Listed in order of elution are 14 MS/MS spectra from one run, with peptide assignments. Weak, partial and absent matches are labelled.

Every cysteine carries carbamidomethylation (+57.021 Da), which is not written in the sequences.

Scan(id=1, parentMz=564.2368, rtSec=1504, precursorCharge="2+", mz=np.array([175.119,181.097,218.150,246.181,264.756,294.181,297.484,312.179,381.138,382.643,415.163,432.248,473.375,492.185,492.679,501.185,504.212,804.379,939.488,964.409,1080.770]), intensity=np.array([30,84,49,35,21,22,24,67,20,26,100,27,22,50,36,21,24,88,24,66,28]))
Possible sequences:
1. YCDEQGEVK - very likely
Identified fragments: 246.181 = y2, 432.248 = y4, 804.379 = y7, 964.409 = y8

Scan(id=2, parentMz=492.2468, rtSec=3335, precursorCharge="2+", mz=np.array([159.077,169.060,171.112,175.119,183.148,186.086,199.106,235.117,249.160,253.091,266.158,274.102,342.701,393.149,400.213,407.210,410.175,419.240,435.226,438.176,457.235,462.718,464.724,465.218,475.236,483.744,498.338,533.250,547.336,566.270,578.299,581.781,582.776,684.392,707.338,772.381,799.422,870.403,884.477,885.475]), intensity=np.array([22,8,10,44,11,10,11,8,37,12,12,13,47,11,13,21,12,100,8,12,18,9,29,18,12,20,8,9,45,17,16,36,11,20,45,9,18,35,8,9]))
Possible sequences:
1. IYELCGTK - very likely
Identified fragments: 249.160 = a2, 465.218 = y4, 578.299 = y5, 707.338 = y6, 870.403 = y7

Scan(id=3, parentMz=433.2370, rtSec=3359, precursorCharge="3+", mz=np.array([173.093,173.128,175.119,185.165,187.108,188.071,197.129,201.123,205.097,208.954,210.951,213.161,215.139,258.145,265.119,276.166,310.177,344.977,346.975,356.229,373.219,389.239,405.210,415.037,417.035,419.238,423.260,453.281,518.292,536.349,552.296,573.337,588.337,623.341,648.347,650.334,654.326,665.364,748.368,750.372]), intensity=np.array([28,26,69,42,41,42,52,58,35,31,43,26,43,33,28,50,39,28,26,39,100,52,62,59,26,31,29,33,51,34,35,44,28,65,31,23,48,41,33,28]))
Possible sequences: not identified

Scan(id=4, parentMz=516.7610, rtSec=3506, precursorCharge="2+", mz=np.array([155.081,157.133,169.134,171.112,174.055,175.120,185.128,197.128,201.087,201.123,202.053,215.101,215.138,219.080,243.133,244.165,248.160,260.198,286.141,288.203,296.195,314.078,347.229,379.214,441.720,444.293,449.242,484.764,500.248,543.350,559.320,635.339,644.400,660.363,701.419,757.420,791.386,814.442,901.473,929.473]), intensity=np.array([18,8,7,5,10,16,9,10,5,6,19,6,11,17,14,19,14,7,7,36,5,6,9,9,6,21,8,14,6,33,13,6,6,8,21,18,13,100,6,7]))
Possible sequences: no reliable match

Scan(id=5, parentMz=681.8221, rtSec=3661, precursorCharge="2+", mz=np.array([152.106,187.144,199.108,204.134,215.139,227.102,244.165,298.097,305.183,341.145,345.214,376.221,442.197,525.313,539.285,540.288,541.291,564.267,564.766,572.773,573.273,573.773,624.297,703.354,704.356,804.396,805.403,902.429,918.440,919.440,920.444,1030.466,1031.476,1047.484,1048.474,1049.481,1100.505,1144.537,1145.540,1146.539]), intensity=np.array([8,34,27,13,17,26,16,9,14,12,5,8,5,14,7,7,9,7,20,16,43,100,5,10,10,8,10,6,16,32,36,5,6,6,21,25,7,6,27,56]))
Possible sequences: unidentified

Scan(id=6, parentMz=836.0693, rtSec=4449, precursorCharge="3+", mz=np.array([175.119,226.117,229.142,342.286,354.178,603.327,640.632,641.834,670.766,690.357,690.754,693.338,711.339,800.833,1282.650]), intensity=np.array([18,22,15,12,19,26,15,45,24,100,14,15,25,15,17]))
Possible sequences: no confident match

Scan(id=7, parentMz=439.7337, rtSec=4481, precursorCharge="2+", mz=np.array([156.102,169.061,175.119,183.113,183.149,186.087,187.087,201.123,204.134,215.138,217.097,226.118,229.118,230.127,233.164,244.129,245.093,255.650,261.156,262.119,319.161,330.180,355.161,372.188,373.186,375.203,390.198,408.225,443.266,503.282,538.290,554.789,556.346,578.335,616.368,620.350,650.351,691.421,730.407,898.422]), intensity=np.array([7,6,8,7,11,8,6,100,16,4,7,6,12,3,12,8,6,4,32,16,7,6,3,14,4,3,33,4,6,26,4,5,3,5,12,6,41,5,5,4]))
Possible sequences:
1. DIFLENK - very likely
Identified fragments: 201.123 = a2, 229.118 = b2, 244.129 = y2-NH3, 261.156 = y2, 372.188 = y3-H2O, 390.198 = y3, 503.282 = y4, 650.351 = y5

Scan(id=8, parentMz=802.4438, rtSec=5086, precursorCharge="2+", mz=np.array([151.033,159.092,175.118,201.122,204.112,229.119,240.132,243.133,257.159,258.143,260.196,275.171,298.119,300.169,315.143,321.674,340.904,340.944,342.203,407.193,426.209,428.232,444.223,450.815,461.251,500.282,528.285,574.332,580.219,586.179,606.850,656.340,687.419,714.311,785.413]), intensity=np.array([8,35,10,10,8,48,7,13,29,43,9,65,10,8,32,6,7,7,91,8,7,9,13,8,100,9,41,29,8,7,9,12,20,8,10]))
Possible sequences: none found

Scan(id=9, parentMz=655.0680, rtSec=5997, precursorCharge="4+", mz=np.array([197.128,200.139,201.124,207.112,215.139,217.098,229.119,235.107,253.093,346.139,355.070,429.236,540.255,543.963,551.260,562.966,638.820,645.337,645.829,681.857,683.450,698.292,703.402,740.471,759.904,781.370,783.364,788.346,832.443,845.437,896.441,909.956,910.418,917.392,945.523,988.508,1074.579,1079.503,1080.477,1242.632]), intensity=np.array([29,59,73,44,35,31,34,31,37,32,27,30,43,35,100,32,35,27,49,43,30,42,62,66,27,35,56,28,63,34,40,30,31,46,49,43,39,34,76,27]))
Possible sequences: no peptide assigned

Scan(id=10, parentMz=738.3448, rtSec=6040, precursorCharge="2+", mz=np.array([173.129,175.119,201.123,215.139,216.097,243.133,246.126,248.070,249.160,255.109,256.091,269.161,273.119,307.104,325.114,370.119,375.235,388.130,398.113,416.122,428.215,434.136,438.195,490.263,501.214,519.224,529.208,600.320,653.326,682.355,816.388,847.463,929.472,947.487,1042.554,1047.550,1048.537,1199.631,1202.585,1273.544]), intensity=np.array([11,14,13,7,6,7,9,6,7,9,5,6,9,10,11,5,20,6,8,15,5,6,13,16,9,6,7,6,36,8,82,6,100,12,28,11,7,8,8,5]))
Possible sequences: unknown

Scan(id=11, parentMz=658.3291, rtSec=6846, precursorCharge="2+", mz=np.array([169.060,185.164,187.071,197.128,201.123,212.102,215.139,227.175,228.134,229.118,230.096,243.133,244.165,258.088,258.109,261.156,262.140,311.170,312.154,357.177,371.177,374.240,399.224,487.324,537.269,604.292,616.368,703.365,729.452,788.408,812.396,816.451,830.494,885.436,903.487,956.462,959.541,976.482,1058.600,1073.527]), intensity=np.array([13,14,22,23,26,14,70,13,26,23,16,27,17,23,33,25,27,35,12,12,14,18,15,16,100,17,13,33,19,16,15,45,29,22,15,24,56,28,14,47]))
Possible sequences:
1. ELPCLVNLDDK - very likely
Identified fragments: 215.139 = a2, 243.133 = b2, 262.140 = y2, 371.177 = internal LPC, 537.269 = y9++, 604.292 = y5, 703.365 = y6, 816.451 = y7, 976.482 = y8, 1073.527 = y9

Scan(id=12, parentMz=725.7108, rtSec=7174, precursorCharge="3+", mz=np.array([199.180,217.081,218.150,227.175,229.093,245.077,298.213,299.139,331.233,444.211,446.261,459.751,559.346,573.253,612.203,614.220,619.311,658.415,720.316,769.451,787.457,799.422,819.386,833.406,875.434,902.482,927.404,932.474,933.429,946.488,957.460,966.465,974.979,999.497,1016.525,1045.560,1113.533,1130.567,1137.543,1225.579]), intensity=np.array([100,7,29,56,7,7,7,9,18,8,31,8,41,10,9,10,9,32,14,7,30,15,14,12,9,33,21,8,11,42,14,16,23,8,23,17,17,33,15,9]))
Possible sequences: none found

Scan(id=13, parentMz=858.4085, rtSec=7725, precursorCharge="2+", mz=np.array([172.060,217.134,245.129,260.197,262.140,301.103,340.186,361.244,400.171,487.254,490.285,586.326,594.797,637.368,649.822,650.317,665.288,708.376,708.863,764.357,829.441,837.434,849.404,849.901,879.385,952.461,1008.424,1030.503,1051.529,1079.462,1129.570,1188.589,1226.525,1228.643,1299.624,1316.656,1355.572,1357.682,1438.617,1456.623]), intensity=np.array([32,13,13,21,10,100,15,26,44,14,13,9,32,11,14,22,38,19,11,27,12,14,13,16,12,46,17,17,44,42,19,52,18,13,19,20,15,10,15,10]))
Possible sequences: not identified
Part of the spectrum fits: FPLEVVNSPEEVIDK [z=2] - 245.129 = b2, 262.140 = y2, 487.254 = b4, 586.326 = b5, 1030.503 = y9, 1129.570 = y10, 1228.643 = y11, 1357.682 = y12

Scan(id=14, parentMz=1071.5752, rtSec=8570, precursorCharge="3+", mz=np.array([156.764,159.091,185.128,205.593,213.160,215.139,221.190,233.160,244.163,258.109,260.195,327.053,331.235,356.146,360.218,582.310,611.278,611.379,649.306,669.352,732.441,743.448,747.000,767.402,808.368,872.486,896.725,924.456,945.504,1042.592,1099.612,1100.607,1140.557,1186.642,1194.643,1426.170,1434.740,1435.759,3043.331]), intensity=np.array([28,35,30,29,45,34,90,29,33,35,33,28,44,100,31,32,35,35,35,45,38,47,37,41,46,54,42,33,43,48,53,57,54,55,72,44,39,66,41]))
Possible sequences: no confident match

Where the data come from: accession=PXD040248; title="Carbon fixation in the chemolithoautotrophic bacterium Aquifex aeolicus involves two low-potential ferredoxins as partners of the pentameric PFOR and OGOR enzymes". The sample comes from Aquifex aeolicus. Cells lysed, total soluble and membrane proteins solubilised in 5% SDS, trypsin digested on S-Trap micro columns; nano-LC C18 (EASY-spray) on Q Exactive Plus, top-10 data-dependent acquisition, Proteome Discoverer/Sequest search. Recorded for this sample: strain: VF5; material: cells; medium: SME mineral medium with thiosulfate under H2/CO2; time: late exponential phase; extract: total protein extract (5% SDS), S-Trap digestion. Digestion enzyme: trypsin. Peptides were fragmented with HCD.